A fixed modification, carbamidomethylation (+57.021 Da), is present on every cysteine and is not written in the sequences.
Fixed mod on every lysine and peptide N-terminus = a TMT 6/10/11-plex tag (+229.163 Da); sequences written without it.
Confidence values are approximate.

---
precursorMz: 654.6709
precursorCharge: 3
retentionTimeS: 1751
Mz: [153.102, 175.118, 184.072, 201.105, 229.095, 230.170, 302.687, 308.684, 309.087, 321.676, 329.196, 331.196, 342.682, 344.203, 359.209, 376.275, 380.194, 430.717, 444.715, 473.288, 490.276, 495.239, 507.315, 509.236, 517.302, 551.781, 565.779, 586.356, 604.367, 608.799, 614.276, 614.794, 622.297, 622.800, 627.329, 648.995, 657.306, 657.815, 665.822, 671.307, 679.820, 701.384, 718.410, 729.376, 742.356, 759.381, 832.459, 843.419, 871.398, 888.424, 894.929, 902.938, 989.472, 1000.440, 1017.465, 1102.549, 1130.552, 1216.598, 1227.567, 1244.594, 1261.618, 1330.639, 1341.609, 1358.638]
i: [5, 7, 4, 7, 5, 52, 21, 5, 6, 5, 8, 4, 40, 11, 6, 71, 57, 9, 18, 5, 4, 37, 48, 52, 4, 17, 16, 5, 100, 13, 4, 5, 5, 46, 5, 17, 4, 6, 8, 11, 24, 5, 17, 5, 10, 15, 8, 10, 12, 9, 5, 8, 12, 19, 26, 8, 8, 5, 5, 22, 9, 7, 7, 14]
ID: EREDEELNNPMK
Probability correct: 0.99
Theoretical neutral mass: 1960.9930 Da
Bonds covered: 9 of 11
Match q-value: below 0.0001
Protein match: Splicing factor YJU2 (YJU2, Q9BW85)
Location: 124-135
Neutral mass: 1960.991 Da
Peak assignments:
604.367 y3
376.275 y1
380.194 b4 2+
509.236 b6 2+
230.170 cleaved tag
507.315 y2
622.800 b8 2+
1017.465 b6
679.820 b9 2+
1244.594 b8
302.687 y3 2+
1000.440 b6-NH3
444.715 b5 2+
718.410 y4
648.995 precursor-NH3 3+
565.779 b7 2+
759.381 b4
1358.638 b9
871.398 b5-NH3
989.472 a6
671.307 b9-NH3 2+
742.356 b4-NH3
888.424 b5
1102.549 a7
1130.552 b7
832.459 y5
1341.609 b9-NH3
1330.639 a9
359.209 b1
1216.598 a8
1227.567 b8-NH3
701.384 y4-NH3
627.329 b3-NH3
586.356 y3-H2O

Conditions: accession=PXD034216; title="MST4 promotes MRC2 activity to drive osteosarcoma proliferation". Sample species: Homo sapiens. Recorded for this sample: strain: SaOS-2; material: osteosarcoma cells; tmt mix: MST4 overexpression and empty vector control, three replicates each. Enzyme used for proteolysis: trypsin. Acquisition: HCD on Orbitrap Fusion.